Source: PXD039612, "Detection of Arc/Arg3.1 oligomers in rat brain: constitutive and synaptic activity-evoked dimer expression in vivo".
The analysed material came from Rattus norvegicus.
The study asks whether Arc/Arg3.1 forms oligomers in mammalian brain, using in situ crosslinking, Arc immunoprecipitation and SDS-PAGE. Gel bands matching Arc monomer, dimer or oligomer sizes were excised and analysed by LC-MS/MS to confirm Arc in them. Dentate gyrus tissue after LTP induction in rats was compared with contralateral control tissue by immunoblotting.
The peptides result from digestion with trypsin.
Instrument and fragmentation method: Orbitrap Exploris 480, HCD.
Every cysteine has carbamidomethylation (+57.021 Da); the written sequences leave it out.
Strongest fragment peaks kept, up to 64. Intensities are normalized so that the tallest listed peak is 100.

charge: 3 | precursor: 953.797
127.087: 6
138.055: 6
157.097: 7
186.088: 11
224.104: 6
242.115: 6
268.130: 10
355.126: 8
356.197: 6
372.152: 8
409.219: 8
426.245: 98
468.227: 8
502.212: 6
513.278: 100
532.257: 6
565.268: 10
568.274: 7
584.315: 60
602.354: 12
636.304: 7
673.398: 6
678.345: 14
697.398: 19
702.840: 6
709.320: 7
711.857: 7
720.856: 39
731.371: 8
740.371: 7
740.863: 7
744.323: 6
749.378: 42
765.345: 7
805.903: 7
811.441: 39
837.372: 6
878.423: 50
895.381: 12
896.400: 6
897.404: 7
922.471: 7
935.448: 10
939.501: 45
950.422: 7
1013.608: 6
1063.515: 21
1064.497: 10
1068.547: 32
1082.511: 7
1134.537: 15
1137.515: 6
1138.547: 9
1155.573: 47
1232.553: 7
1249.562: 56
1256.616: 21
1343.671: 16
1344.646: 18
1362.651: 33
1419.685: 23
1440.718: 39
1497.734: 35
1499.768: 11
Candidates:
#1 LPSGPPEAEGQADLGPSTSEQNLASPGPR - 98%
Chemical formula: C120H191N35O46
Share of listed intensity explained: 84%
Cleavages seen: 19 of 28
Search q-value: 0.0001
Taxon: Rattus norvegicus
Fragment annotation:
127.087: 6 <unassigned>
138.055: 6 <unassigned>
157.097: 7 <unassigned>
186.088: 11 <internal-GQ>
224.104: 6 <internal-PSG-H2O>
242.115: 6 <internal-PSG>
268.130: 10 <unassigned>
355.126: 8 <unassigned>
356.197: 6 <unassigned>
372.152: 8 <internal-EQN>
409.219: 8 <y_4-NH3>
426.245: 98 <y_4>
468.227: 8 <unassigned>
502.212: 6 <internal-PSTSE>
513.278: 100 <y_5>
532.257: 6 <unassigned>
565.268: 10 <unassigned>
568.274: 7 <unassigned>
584.315: 60 <y_6>
602.354: 12 <unassigned>
636.304: 7 <unassigned>
673.398: 6 <unassigned>
678.345: 14 <b_7>
697.398: 19 <y_7>
702.840: 6 <unassigned>
709.320: 7 <unassigned>
711.857: 7 <y_14-H2O(2+)>
720.856: 39 <y_14(2+)>
731.371: 8 <b_8-H2O>
740.371: 7 <y_15-H2O(2+)>
740.863: 7 <y_15-NH3(2+)>
744.323: 6 <unassigned>
749.378: 42 <b_8>
765.345: 7 <unassigned>
805.903: 7 <y_16(2+)>
811.441: 39 <y_8>
837.372: 6 <unassigned>
878.423: 50 <b_9>
895.381: 12 <unassigned>
896.400: 6 <unassigned>
897.404: 7 <unassigned>
922.471: 7 <y_9-NH3>
935.448: 10 <b_10>
939.501: 45 <y_9>
950.422: 7 <unassigned>
1013.608: 6 <unassigned>
1063.515: 21 <b_11>
1064.497: 10 <unassigned>
1068.547: 32 <y_10>
1082.511: 7 <y_22-H2O(2+)>
1134.537: 15 <b_12>
1137.515: 6 <unassigned>
1138.547: 9 <y_11-NH3>
1155.573: 47 <y_11>
1232.553: 7 <b_13-NH3>
1249.562: 56 <b_13>
1256.616: 21 <y_12>
1343.671: 16 <y_13>
1344.646: 18 <b_14-H2O>
1362.651: 33 <b_14>
1419.685: 23 <b_15>
1440.718: 39 <y_14>
1497.734: 35 <y_15>
1499.768: 11 <unassigned>